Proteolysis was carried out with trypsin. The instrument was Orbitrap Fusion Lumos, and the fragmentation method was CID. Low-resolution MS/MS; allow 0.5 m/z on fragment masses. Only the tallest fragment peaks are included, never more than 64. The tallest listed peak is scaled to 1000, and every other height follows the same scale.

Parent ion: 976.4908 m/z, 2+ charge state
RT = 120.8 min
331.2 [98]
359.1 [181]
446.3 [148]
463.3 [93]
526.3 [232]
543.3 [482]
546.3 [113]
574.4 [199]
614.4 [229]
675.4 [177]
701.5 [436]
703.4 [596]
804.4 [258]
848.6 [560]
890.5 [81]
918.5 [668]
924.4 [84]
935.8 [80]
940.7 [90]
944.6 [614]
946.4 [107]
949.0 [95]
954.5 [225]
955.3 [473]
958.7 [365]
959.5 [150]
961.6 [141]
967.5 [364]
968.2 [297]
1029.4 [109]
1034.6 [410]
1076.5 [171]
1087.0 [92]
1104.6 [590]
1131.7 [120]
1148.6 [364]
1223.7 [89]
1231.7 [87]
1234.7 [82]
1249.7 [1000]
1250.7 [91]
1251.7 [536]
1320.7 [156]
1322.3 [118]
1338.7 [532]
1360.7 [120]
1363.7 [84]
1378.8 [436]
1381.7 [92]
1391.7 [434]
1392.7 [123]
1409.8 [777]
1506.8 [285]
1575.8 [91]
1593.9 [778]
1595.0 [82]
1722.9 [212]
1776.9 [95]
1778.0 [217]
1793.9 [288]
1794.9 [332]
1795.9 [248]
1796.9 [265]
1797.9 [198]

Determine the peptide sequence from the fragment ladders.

Precursor: m/z 976.4908; charge: 2+; neutral mass: 1950.967 Da.

y-ion ladder, read starting at the C-terminus, from H2O plus a proton (19.018):
y 543.3: +524.3 = residues left unassigned
y 614.4: +71.1 = A
y 701.5: +87.1 = S
y 848.6: +147.1 = F
y 1034.6: +186.0 = W
y 1148.6: +114.0 = N
y 1249.7: +101.1 = T
y 1378.8: +129.1 = E
y 1593.9: +215.1 = a gap that may be N + T, or Q + S (this step gives no order)
Going from the last y ion to the whole peptide (MH+): 358.1 = E with the terminal +229.16

The b-ion series, read from the N-terminus, with a start of 1.007 (one proton):
b 574.4: +573.4 = residues left unassigned
b 703.4: +129.0 = E
b 804.4: +101.0 = T
b 918.5: +114.1 = N
b 1104.6: +186.1 = W
b 1251.7: +147.1 = F
b 1338.7: +87.0 = S
b 1409.8: +71.1 = A
b 1778.0: +368.2 = residues left unassigned
Last b -> MH+ - H2O (whole peptide): 156.0 = R

Combined: (+229.16)-E(215.1 Da)ETNWFSA(368.2 Da)R. These steps give only the mass of each gap.

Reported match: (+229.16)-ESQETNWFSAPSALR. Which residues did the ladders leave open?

SQ accounts for the 215.1 gap (calc. 215.091).
PSAL accounts for the 368.2 gap (calc. 368.206).
Whole peptide: calculated 1950.964 Da, measured 1950.967.

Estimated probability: 99%
Ions assigned:
543.3,y5
614.4,y6
701.5,y7
848.6,y8
1034.6,y9
1148.6,y10
1249.7,y11
1378.8,y12
1593.9,y14
574.4,b3
703.4,b4
804.4,b5
918.5,b6
1104.6,b7
1251.7,b8
1338.7,b9
1409.8,b10
1778.0,b14
526.3,y5-17
1131.7,y10-17
1231.7,y11-18
1360.7,y12-18
1234.7,b8-17
1320.7,b9-18
1391.7,b10-18
331.2,a1
546.3,a3
675.4,a4
890.5,a6
1223.7,a8
1381.7,a10
359.1,b1 or y3
446.3,y4 or b2
1506.8,y13 or b11
1575.8,b12-18 or y14-18
967.5,precursor-18(2+)
1250.7,y11 13C
1595.0,y14 13C